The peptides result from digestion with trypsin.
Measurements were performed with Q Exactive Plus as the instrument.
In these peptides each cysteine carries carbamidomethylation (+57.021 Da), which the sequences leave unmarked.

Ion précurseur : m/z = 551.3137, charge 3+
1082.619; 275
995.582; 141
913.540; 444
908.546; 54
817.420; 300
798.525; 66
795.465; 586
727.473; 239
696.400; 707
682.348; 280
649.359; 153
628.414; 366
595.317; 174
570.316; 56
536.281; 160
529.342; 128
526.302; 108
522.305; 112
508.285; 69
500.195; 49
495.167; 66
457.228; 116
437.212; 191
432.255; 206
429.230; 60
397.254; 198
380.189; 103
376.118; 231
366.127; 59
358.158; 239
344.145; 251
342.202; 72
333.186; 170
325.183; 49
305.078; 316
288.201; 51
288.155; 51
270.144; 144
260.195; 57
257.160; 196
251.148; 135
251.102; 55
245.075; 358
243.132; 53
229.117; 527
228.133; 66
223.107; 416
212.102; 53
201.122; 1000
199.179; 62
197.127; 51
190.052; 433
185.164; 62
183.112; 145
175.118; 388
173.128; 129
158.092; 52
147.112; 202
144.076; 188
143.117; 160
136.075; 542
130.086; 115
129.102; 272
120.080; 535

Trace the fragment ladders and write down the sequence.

The precursor's neutral mass is 1650.919 Da, given m/z 551.3137 and charge 3+.

For the y series, read from the C-terminus and start from water plus a proton (19.018):
y1 147.112: +128.094 = K
y2 260.195: +113.083 = L/I
y3 397.254: +137.059 = H
y4 526.302: +129.048 = E
y6 696.400: +170.098 = possibly A + V, or G + L/I (order not shown)
y7 795.465: +99.065 = V
y8 908.546: +113.081 = L/I
y9 995.582: +87.036 = S
y10 1082.619: +87.037 = S
Taking the last y ion from MH+ leaves 569.31 = a gap that this step does not resolve

The b ladder begins at 1.007 (a proton) and is read from the N-terminus:
b2 229.117: +228.110 = possibly D + L/I, or E + V, or M + P (order not shown)
b3 344.145: +115.028 = D
b4 457.228: +113.083 = L/I
b5 570.316: +113.088 = L/I

Reading, N- to C-terminus: [228.110 Da]DLLSSLV[170.098 Da]EHLK (unresolved stretches are given as masses). Mass does not tell L from I, so L stands for either.

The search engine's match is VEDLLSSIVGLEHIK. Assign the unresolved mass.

VE accounts for the 228.110 gap (calc. 228.111).
GL accounts for the 170.098 gap (calc. 170.106).
Peptide mass: 1650.919 Da (calculated).

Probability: 0.99
Explained peaks:
- a2, 201.122
- y6, 696.400
- y7, 795.465
- b2, 229.117
- y10, 1082.619
- y1-18, 129.102
- b3, 344.145
- internal EDL, 358.158
- y1, 147.112
- y3, 397.254
- internal GLEH, 437.212
- internal LSS-18, 270.144
- y9, 995.582
- b4, 457.228
- y1-17, 130.086
- y4, 526.302
- internal LEH, 380.189
- internal DLL, 342.202
- y4-18, 508.285
- a4, 429.230
- y2, 260.195
- b5, 570.316
- y8, 908.546
- internal LSS, 288.155
Probable co-eluting peptide: SYDEIFTLSYVTGR, charge 3, m/z 550.94; its peaks: y1 175.118, b2 251.102, y3 333.186, b3 366.127, y4 432.255, b4 495.167, y5 595.317, y6 682.348